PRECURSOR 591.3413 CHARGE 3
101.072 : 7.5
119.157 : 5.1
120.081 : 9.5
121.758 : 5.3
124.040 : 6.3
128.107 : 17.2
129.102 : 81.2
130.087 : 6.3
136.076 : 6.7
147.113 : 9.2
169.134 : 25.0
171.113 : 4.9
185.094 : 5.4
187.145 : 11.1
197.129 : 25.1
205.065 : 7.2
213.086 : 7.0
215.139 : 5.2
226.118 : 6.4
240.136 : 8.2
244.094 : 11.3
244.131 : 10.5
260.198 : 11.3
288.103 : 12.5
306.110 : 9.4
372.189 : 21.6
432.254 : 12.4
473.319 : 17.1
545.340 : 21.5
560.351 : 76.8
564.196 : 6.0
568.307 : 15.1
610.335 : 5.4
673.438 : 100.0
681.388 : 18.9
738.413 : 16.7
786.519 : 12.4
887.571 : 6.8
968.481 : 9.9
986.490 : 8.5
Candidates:
  KDQPVIGM(ox)TILSGLRK, probability 99%
Mods: oxidation on M8 | Elemental formula: C77H138N22O23S | Monoisotopic mass: 1771.0026 Da | Share of listed intensity explained: 81% | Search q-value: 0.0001 | Protein: DUF2147 domain-containing protein (H16_A3181, Q0K6W5) | Residues: 85-100 | Species: Cupriavidus necator
Marked peaks:
147.11 y1+ +K
473.32 y4+ +GLR
560.35 y5+ +S
673.44 y6+ +L
786.52 y7+ +I
887.57 y8+ +T
244.13 b2+ +KD
372.19 b3+ +Q
568.31 b5+ +PV
681.39 b6+ +I
738.41 b7+ +G
986.49 b9+ +M(ox)T
129.10 y1-H2O+
130.09 y1-NH3+
226.12 b2-H2O+
968.48 b9-H2O+
169.13 internal PV-CO
171.11 internal IG
187.15 internal TI-CO
197.13 internal PV
205.07 internal GM(ox)
215.14 internal TI
244.09 internal DQ
288.10 internal GM(ox)T-H2O
306.11 internal GM(ox)T
101.07 Q immonium

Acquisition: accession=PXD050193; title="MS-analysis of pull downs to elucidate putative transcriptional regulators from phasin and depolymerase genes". The sample material stems from Cupriavidus necator H16. The sample: strain: Re2058/pCB113 (derived from H16); material: promoter pull-down eluate from crude protein extract; medium: mineral salts medium with canola oil and urea; treatment: promoter DNA pull-down. Digestion of the proteins employed trypsin. MS instrument: Q Exactive HF. Multiply charged fragments may be listed at their singly charged m/z, since the data were charge-deconvoluted.